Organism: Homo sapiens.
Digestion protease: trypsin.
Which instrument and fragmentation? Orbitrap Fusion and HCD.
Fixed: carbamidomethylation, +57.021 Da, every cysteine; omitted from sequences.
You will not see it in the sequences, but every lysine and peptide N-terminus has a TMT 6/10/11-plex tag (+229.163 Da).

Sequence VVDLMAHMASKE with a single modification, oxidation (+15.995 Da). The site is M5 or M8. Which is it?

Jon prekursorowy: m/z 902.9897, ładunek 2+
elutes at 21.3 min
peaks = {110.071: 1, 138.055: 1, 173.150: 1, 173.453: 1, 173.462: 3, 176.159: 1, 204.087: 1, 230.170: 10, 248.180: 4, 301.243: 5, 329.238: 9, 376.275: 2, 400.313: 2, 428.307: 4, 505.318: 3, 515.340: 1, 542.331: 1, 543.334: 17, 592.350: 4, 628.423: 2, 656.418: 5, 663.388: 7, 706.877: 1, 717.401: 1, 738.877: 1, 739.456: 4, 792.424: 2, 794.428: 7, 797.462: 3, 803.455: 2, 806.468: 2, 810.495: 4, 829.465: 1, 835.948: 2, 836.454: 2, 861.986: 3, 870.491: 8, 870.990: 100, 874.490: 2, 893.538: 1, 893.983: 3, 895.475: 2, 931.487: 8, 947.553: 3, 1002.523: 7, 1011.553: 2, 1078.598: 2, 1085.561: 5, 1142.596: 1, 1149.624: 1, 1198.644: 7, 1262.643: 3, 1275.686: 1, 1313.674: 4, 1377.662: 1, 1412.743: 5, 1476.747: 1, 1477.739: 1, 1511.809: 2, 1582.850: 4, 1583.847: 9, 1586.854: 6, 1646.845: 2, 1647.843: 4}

The observation of y5+ at 794.428, y6+ at 931.487 and y7+ at 1002.523 is consistent with M5 and inconsistent with M8. Modification site M5, peptide VVDLM(+15.99)AHMASKE.

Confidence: 99%
Explained peaks: 110.071 (imm H) | 230.170 (whole tag) | 301.243 (a1+) | 329.238 (b1+) | 400.313 (a2+) | 428.307 (b2+) | 505.318 (y2+) | 515.340 (a3+) | 543.334 (b3+) | 592.350 (y3+) | 628.423 (a4+) | 656.418 (b4+) | 663.388 (y4+) | 706.877 (y11-CH4SO++) | 738.877 (y11++) | 739.456 (b5-CH4SO+) | 794.428 (y5+) | 803.455 (b5+) | 810.495 (b6-CH4SO+) | 829.465 (b11++) | 870.990 (precursor-CH4SO++) | 874.490 (b6+) | 893.983 (precursor-H2O++) | 931.487 (y6+) | 947.553 (b7-CH4SO+) | 1002.523 (y7+) | 1011.553 (b7+) | 1078.598 (b8-CH4SO+) | 1085.561 (y8-CH4SO+) | 1142.596 (b8+) | 1149.624 (b9-CH4SO+) | 1198.644 (y9-CH4SO+) | 1262.643 (y9+) | 1313.674 (y10-CH4SO+) | 1377.662 (y10+) | 1412.743 (y11-CH4SO+) | 1476.747 (y11+) | 1477.739 (y11+ iso1)